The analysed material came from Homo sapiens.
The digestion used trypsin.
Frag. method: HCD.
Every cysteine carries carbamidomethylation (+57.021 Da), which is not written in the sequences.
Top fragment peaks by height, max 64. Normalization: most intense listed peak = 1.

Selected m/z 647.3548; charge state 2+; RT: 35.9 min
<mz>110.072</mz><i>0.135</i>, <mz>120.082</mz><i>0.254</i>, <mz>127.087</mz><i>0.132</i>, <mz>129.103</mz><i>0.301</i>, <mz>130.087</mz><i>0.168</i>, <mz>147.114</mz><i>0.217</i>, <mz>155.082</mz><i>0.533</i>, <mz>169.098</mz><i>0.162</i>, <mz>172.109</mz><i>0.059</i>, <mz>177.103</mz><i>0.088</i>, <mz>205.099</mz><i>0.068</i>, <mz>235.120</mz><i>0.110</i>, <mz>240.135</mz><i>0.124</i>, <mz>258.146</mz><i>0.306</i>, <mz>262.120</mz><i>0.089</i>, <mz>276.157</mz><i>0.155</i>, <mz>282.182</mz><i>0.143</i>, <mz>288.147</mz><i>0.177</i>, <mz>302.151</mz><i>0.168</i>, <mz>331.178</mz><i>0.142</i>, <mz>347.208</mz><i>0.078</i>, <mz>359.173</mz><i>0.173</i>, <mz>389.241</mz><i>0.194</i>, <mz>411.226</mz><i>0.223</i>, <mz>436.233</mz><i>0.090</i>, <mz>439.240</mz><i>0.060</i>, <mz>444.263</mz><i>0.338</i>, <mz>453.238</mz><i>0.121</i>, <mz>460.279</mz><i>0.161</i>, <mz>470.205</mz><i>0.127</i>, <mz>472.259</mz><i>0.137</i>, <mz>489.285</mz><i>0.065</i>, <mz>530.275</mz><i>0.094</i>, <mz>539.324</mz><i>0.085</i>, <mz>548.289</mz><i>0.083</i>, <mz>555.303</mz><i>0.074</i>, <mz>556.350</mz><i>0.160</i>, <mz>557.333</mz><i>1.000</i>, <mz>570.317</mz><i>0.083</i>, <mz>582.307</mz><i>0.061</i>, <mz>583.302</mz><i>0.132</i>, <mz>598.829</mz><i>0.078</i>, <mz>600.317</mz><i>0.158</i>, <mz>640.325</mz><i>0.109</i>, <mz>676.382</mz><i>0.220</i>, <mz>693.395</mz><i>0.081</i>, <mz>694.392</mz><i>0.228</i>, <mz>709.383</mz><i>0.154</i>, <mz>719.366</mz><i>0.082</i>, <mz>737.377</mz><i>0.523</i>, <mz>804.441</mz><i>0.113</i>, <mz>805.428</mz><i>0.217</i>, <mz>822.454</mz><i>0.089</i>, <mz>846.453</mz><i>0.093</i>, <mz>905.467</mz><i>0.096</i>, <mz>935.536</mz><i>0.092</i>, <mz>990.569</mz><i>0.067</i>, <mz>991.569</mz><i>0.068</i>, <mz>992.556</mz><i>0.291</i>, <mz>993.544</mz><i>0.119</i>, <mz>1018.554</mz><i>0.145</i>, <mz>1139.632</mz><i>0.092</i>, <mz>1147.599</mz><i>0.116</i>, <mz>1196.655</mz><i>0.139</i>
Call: PGFGLQHPALQ[+0.9840]K
Certainty: almost certain
PTMs: deamidation on Q11; Chemical formula: C60H92N16O16; Monoisotopic mass: 1292.6877 Da; Precursor mass error: +5.7 ppm; Intensity explained: 79%; Cleavages seen: 11 of 11; Source protein: Zinc finger and BTB domain-containing protein 39 (ZBTB39, O15060); Protein positions: 570-581; Observed mass: 1292.695 Da
Labelled peaks: 110.072 immonium H, 120.082 immonium F, 127.087 a_2, 129.103 y_1-18, 130.087 y_1-17, 147.114 y_1, 155.082 b_2, 169.098 PA internal, 177.103 GF-28 internal, 205.099 GF internal, 235.120 HP internal, 258.146 y_2-18, 262.120 GFG internal, 276.157 y_2, 282.182 PAL internal, 302.151 b_3, 331.178 a_4, 359.173 b_4, 389.241 y_3, 411.226 PALQ[+0.9840] internal, 436.233 GLQH internal, 444.263 a_5, 453.238 b_9^2+, 460.279 y_4, 472.259 b_5, 557.333 y_5, 570.317 y_10^2+, 582.307 b_6-18, 598.829 y_11^2+, 600.317 b_6, 694.392 y_6, 709.383 a_7, 719.366 b_7-18, 737.377 b_7, 805.428 y_7-17, 822.454 y_7, 905.467 b_9, 935.536 y_8, 992.556 y_9, 1018.554 b_10, 1139.632 y_10, 1147.599 b_11, 1196.655 y_11